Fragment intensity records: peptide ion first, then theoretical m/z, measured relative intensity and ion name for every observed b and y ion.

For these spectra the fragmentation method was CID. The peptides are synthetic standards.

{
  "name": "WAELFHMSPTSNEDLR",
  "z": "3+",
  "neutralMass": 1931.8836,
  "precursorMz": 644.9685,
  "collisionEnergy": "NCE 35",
  "mz_values": [202.119, 258.124, 288.203, 323.661, 367.177, 387.166, 403.230, 458.213, 466.228, 500.250, 501.729, 509.744, 532.273, 550.255, 575.264, 600.779, 646.315, 701.316, 717.328, 733.348, 765.838, 773.870, 784.378, 823.351, 834.395, 838.391, 873.909, 879.893, 915.418, 931.448, 1002.450, 1018.480, 1099.503, 1149.521, 1200.551, 1286.579, 1287.583],
  "intensity_values": [1, 13, 32, 2, 4, 6, 6, 7, 34, 17, 19, 7, 17, 4, 7, 6, 1, 2, 20, 12, 7, 24, 6, 30, 7, 100, 30, 2, 3, 21, 15, 8, 1, 1, 1, 1, 1],
  "ion": ["y(3)^2", "b(2)", "y(2)", "y(5)^2", "y(6)^2", "b(3)", "y(3)", "b(7)^2", "y(8)^2", "b(4)", "b(8)^2", "y(9)^2", "y(4)", "b(9)^2", "y(10)^2", "b(10)^2", "y(5)", "b(12)^2", "y(12)^2", "y(6)", "b(13)^2", "y(13)^2", "b(6)", "b(14)^2", "y(7)", "y(14)^2", "y(15)^2", "b(15)^2", "b(7)", "y(8)", "b(8)", "y(9)", "b(9)", "y(10)", "b(10)", "y(11)", "b(11)"]
}

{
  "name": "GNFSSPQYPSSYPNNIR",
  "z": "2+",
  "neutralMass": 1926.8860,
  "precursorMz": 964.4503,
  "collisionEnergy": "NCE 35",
  "mz_values": [288.203, 319.140, 402.246, 406.172, 493.204, 516.289, 524.265, 590.257, 605.796, 613.342, 669.826, 718.315, 718.352, 761.868, 776.405, 805.384, 863.437, 878.918, 881.379, 950.469, 978.432, 1047.522, 1065.464, 1152.496, 1210.585, 1315.559, 1338.644, 1412.612, 1435.696, 1522.729, 1526.655, 1609.760, 1640.698, 1753.782, 1756.829],
  "intensity_values": [1, 1, 1, 1, 2, 1, 1, 1, 1, 36, 1, 32, 32, 9, 11, 4, 14, 6, 20, 2, 1, 100, 1, 5, 21, 19, 2, 1, 45, 6, 1, 2, 1, 3, 1],
  "ion": ["y(2)", "b(3)", "y(3)", "b(4)", "b(5)", "y(4)", "y(9)^2", "b(6)", "y(10)^2", "y(5)", "y(11)^2", "b(7)", "y(12)^2", "y(13)^2", "y(6)", "y(14)^2", "y(7)", "y(15)^2", "b(8)", "y(8)", "b(9)", "y(9)", "b(10)", "b(11)", "y(10)", "b(12)", "y(11)", "b(13)", "y(12)", "y(13)", "b(14)", "y(14)", "b(15)", "b(16)", "y(15)"]
}

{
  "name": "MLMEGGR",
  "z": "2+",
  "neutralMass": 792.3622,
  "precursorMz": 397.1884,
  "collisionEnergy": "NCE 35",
  "mz_values": [175.119, 232.140, 245.132, 275.126, 289.162, 376.172, 418.204, 505.215, 549.245, 562.236, 619.258, 662.329],
  "intensity_values": [1, 1, 39, 4, 10, 6, 17, 4, 100, 1, 1, 13],
  "ion": ["y(1)", "y(2)", "b(2)", "y(5)^2", "y(3)", "b(3)", "y(4)", "b(4)", "y(5)", "b(5)", "b(6)", "y(6)"]
}

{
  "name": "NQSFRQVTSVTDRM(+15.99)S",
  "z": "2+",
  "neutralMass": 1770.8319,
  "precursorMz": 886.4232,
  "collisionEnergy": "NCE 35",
  "mz_values": [253.085, 330.141, 409.186, 477.209, 481.246, 506.242, 524.213, 570.272, 574.296, 624.820, 625.261, 633.310, 648.322, 682.334, 721.856, 724.329, 760.384, 761.369, 765.372, 811.361, 829.402, 833.902, 860.437, 912.409, 961.485, 1011.478, 1048.517, 1139.536, 1147.585, 1248.633, 1295.637, 1363.660, 1442.706, 1519.761],
  "intensity_values": [1, 1, 28, 1, 3, 2, 8, 2, 4, 2, 6, 7, 5, 6, 4, 14, 40, 8, 4, 22, 4, 24, 11, 4, 5, 3, 4, 5, 12, 7, 1, 100, 1, 1],
  "ion": ["y(2)", "b(3)", "y(3)", "b(4)", "b(8)^2", "y(9)^2", "y(4)", "y(10)^2", "b(10)^2", "b(11)^2", "y(5)", "b(5)", "y(11)^2", "b(12)^2", "y(12)^2", "y(6)", "b(13)^2", "b(6)", "y(13)^2", "y(7)", "y(14)^2", "b(14)^2", "b(7)", "y(8)", "b(8)", "y(9)", "b(9)", "y(10)", "b(10)", "b(11)", "y(11)", "b(12)", "y(12)", "b(13)"]
}